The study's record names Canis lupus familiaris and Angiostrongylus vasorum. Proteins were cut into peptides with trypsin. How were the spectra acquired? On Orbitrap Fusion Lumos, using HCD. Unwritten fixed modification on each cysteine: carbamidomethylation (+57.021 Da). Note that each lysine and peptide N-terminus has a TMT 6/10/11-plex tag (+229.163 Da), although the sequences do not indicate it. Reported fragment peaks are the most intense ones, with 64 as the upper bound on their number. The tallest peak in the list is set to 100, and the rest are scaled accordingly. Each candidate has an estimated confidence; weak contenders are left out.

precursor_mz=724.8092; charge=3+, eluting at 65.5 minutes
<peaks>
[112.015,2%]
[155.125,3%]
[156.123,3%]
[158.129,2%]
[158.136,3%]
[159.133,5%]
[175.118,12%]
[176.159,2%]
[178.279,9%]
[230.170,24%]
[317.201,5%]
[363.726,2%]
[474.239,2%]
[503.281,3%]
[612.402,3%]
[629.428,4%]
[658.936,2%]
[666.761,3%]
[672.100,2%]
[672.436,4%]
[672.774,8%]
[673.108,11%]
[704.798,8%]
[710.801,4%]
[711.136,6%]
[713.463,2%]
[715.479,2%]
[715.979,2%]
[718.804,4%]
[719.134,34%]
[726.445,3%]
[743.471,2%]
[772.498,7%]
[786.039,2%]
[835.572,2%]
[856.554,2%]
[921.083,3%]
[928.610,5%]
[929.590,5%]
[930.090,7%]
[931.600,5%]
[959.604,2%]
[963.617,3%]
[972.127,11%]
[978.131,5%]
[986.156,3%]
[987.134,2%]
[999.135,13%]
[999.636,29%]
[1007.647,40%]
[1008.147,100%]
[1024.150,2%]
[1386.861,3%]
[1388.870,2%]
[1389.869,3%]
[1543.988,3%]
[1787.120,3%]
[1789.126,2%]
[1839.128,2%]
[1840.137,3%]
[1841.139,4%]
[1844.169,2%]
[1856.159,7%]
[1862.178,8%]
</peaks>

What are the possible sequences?
1) SWVKKLNPKR (prob. 0.99)

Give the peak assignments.
719.134 -> precursor-NH3(3+), 230.170 -> intact tag, 175.118 -> y1, 772.498 -> b7(2+), 928.610 -> y9(2+), 317.201 -> b1, 718.804 -> precursor-H2O(3+), 629.428 -> y3, 1543.988 -> b7, 612.402 -> y3-NH3, 503.281 -> b2, 726.445 -> y4-NH3, 658.936 -> b5(2+), 786.039 -> y7(2+), 743.471 -> y4, 363.726 -> y4-NH3(2+), 715.979 -> b6(2+) isotope, 856.554 -> y5, 959.604 -> b4, 835.572 -> y8(2+), 715.479 -> b6(2+)

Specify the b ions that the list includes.
b1, b2, b4, b5, b6 and b7.

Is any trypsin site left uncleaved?
Uncut after K4, K5 and K9; total 3.

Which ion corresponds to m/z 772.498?
m/z 772.498 is labelled b7(2+), which refers to the first 7 residues (SWVKKLN), charge 2+.

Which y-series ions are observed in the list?
y1, y3, y4, y5, y7, y8 and y9.